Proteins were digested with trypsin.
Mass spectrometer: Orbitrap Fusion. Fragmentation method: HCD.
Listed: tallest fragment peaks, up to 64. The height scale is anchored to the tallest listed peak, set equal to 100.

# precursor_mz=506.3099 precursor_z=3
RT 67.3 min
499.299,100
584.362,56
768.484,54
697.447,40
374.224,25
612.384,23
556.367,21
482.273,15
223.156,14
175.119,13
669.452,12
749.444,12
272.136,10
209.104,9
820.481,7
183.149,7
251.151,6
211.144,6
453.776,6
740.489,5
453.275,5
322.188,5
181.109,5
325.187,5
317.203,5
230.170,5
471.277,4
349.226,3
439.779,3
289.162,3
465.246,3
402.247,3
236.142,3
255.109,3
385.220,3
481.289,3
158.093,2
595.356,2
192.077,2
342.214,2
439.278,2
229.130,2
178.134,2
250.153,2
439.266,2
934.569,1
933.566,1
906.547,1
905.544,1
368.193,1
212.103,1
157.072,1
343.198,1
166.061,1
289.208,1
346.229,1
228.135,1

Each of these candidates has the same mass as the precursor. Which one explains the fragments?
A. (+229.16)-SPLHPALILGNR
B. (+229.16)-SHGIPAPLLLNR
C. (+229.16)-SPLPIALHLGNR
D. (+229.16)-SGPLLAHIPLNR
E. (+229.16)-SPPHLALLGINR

(+229.16)-SGPLLAHIPLNR, choice D. Counting the matched b and y ions gives 3 for A, 4 for B, 3 for C, 17 for D and 4 for E.

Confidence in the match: 0.99
Ion assignments: [(158.09, "y1-NH3"), (175.12, "y1"), (181.11, "internal-AH-CO"), (183.15, "internal-PL-CO"), (209.10, "internal-AH"), (211.14, "internal-PL"), (223.16, "internal-HI-CO"), (228.14, "internal-LN"), (230.17, "tag ion"), (250.15, "y4++"), (251.15, "internal-HI"), (272.14, "y2-NH3"), (289.16, "y2"), (289.21, "a1"), (317.20, "b1"), (322.19, "internal-LAH"), (325.19, "internal-PLN"), (346.23, "a2"), (374.22, "b2"), (385.22, "y3-NH3"), (402.25, "y3"), (453.28, "b7++"), (453.78, "b7++ iso1"), (471.28, "b3"), (481.29, "y4-H2O"), (482.27, "y4-NH3"), (499.30, "y4"), (556.37, "a4"), (584.36, "b4"), (595.36, "y5-NH3"), (612.38, "y5"), (669.45, "a5"), (697.45, "b5"), (740.49, "a6"), (749.44, "y6"), (768.48, "b6"), (820.48, "y7"), (905.54, "b7"), (906.55, "b7 iso1"), (933.57, "y8"), (934.57, "y8 iso1")]